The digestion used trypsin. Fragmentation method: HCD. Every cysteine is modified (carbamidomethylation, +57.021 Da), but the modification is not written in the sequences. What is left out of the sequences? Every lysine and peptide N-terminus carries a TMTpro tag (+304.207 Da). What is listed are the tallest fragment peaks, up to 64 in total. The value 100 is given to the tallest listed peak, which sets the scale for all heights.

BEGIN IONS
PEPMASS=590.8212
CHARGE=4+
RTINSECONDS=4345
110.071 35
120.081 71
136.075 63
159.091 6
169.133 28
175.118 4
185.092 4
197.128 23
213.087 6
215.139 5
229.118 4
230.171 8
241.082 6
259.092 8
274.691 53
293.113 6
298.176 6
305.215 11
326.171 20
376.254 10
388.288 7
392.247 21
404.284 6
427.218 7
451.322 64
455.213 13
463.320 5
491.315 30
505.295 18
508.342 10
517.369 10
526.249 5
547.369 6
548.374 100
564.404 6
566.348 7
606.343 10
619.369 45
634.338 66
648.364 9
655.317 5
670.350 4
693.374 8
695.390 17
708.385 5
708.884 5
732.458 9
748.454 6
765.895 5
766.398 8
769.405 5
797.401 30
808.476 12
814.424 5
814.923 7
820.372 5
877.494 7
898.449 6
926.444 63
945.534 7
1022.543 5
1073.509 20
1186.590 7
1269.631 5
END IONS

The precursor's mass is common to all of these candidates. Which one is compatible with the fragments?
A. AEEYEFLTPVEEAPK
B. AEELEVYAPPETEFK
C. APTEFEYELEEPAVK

Option A, AEEYEFLTPVEEAPK. Matching b and y ions: 12 for A, 5 for B and 2 for C.

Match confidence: 99%
Ions assigned: 451.322 y(1), 548.374 y(2), 274.691 y(2)++, 748.454 y(4), 877.494 y(5), 376.254 b(1), 505.295 b(2), 634.338 b(3), 797.401 b(4), 926.444 b(5), 1073.509 b(6), 1186.590 b(7), 1269.631 b(8)-H2O, 606.343 a(3), 769.405 a(4), 898.449 a(5), 169.133 PV-CO internal, 197.128 PV internal, 215.139 LT internal, 229.118 VE internal, 241.082 EE-H2O internal, 259.092 EE internal, 293.113 EY internal, 298.176 TPV internal, 326.171 PVE internal, 427.218 TPVE internal, 455.213 PVEE internal, 526.249 PVEEA internal, 120.081 immonium F, 136.075 immonium Y, 305.215 cleaved tag